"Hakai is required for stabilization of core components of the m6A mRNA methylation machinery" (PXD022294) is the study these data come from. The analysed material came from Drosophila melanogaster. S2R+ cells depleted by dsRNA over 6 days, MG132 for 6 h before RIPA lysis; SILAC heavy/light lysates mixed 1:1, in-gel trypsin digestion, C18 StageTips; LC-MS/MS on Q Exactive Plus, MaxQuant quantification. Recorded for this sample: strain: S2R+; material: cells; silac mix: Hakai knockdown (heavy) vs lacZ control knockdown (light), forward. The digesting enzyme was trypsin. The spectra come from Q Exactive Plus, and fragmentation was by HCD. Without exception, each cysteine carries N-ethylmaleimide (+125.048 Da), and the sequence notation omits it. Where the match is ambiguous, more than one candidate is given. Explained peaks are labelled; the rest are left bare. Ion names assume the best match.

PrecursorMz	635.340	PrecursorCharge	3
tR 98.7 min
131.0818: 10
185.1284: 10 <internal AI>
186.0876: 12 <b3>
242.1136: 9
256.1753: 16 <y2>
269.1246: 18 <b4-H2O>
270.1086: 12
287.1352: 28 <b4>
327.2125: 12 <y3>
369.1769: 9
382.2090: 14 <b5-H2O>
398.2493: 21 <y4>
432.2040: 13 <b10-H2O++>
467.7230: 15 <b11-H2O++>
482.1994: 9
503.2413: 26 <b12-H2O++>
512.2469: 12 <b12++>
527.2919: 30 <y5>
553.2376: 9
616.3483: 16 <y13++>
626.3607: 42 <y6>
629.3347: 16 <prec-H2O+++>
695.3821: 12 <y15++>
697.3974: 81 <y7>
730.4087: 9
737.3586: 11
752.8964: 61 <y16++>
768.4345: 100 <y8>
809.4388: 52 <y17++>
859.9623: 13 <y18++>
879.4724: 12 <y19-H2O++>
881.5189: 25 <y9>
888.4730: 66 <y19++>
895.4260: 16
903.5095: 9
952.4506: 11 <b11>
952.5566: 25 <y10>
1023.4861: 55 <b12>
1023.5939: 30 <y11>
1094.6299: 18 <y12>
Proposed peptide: GAGTIDASHAAAIAAVEAATK(+8) (prob. 99%)
Formula: C74[13C]6H134N22[15N]2O29
Protein match: Pyruvate kinase (Pyk, O62619)
Protein's organism: Drosophila melanogaster
Order not fixed by the main ion series: G1-A2, A7-S8, T20-K21